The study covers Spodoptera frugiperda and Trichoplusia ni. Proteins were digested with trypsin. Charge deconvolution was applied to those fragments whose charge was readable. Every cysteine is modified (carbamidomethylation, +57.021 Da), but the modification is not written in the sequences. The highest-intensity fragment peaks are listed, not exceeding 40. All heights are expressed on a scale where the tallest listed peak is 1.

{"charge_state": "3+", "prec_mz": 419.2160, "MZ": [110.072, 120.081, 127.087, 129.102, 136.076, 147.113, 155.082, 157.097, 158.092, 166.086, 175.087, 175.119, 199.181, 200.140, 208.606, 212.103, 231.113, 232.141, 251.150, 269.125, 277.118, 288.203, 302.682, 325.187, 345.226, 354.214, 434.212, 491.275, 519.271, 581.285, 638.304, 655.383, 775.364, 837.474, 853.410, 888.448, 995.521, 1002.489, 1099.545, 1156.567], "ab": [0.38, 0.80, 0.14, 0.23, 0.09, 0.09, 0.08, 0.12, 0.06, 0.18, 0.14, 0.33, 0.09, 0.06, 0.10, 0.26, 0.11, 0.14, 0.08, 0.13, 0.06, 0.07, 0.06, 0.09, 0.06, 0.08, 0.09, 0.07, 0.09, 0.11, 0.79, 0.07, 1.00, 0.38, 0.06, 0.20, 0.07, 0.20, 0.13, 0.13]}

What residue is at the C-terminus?
Arginine, symbol R.

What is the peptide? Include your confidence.
VGPNLHGFW[Oxidation]GR
Estimated confidence: 0.90

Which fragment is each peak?
775.36 = y6, 120.08 = imm F, 638.30 = y5, 110.07 = imm H, 175.12 = y1, 212.10 = PN internal, 129.10 = a2, 1002.49 = y8, 888.45 = y7, 127.09 = GP-CO internal, 232.14 = y2, 269.13 = GPN internal, 1156.57 = y10, 1099.55 = y9, 157.10 = b2, 581.29 = y4, 434.21 = y3, 519.27 = PNLHG internal, 325.19 = PNL internal, 251.15 = LH internal, 155.08 = GP internal, 158.09 = y1-NH3

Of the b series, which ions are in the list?
b2.

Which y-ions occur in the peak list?
y1, y2, y3, y4, y5, y6, y7, y8, y9 and y10.

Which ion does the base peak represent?
Assignment for m/z 775.364: y6, i.e. the last 6 residues (HGFWGR), charge 1+.

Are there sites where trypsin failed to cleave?
Count: 0.